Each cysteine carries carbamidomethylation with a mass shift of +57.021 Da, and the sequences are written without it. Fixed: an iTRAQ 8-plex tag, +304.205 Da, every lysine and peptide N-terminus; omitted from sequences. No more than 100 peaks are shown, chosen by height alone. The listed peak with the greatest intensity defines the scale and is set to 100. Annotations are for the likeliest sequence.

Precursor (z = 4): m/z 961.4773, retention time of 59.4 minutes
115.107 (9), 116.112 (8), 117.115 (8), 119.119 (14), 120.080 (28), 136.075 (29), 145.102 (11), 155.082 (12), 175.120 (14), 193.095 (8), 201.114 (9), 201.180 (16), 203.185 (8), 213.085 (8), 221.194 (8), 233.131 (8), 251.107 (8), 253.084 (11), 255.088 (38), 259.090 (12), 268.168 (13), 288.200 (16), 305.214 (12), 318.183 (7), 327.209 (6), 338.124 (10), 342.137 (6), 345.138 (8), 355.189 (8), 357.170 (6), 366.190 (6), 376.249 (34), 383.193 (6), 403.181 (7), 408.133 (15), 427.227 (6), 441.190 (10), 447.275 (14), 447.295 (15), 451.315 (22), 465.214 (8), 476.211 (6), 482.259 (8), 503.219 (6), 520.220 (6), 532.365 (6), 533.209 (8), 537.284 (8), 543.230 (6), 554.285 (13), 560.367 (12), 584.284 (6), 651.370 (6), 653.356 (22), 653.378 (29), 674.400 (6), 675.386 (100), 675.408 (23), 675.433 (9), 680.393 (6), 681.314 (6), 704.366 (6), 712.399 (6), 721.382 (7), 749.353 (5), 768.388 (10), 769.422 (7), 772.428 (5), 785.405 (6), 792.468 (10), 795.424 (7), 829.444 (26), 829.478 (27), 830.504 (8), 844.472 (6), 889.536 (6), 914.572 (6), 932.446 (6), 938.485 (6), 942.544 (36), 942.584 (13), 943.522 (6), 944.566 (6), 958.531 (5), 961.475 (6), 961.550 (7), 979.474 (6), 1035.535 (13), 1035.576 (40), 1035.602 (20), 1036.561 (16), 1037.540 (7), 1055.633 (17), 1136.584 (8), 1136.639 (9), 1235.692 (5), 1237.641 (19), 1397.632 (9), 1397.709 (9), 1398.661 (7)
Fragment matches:
1035.58 → y9
942.54 → b7
376.25 → b1
136.08 → imm Y
653.38 → y5
829.48 → b6
829.44 → y14++
675.41 → b4
1237.64 → y11
1055.63 → b8
288.20 → y2
447.30 → b2
408.13 → internal-YED
119.12 → reporter ion
175.12 → y1
554.29 → y4
268.17 → internal-PGL
560.37 → b3
305.21 → whole tag
768.39 → y6
115.11 → reporter ion
1397.71 → y12
537.28 → y4-NH3
117.12 → reporter ion
116.11 → reporter ion
1136.58 → y10
482.26 → internal-PGIDV
318.18 → y5-H2O++
476.21 → internal-LCTT
961.48 → prec++++
938.49 → y8
357.17 → internal-TTPG
383.19 → internal-LDPG
532.37 → a3
772.43 → b5
Candidates:
1) AALDPGLIFDAGYEDYLGFLCTTPGIDVHEIR - 0.99
Theoretical neutral mass: 3841.9180 Da | Precursor mass error: -9.9 ppm | Explained intensity: 43% | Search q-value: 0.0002 | Residues the ladder does not order: F9-G18, F19-L20, G25-I26, H29-E30

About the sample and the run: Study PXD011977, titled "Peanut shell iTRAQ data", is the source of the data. The sample was prepared from Arachis hypogaea. Sample details: run type: fraction series; material: shell; extract: high-pH reversed-phase peptide fraction; itraq channels: mixed treatment conditions. Digestion of the proteins employed trypsin. Analysis was carried out on TripleTOF 5600.